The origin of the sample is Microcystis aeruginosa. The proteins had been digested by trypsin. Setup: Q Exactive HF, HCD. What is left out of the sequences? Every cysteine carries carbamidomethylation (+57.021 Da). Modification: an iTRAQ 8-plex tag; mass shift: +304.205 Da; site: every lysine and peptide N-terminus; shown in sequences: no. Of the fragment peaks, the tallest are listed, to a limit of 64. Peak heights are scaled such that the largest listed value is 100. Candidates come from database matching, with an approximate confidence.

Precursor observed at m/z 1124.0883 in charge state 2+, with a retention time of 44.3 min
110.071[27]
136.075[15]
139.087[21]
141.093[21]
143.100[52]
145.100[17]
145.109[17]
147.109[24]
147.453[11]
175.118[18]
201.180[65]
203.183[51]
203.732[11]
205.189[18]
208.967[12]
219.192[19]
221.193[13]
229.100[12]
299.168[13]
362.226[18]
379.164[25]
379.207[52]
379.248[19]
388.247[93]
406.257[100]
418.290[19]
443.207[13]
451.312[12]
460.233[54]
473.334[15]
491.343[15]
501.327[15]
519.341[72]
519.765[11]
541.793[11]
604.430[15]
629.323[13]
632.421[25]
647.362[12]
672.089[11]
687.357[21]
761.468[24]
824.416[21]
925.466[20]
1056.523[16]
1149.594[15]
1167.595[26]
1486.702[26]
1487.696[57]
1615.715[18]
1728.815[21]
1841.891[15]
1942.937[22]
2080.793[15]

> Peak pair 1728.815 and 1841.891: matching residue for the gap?
Gap of 113.076 observed, consistent with residue mass 113.084 for leucine or isoleucine (L/I).

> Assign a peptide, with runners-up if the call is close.
TLIEGFDEITHGGLPMGR, probability 0.99

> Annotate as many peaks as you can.
110.071 imm H
175.118 y1
406.257 b1
443.207 y4-NH3
460.233 y4
491.343 a2
501.327 b2-H2O
519.341 b2
604.430 a3
632.421 b3
687.357 y7
761.468 b4
824.416 y8
925.466 y9
1149.594 y11-H2O
1167.595 y11
1486.702 y14
1728.815 y16
1841.891 y17

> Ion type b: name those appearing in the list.
b1, b2, b3 and b4.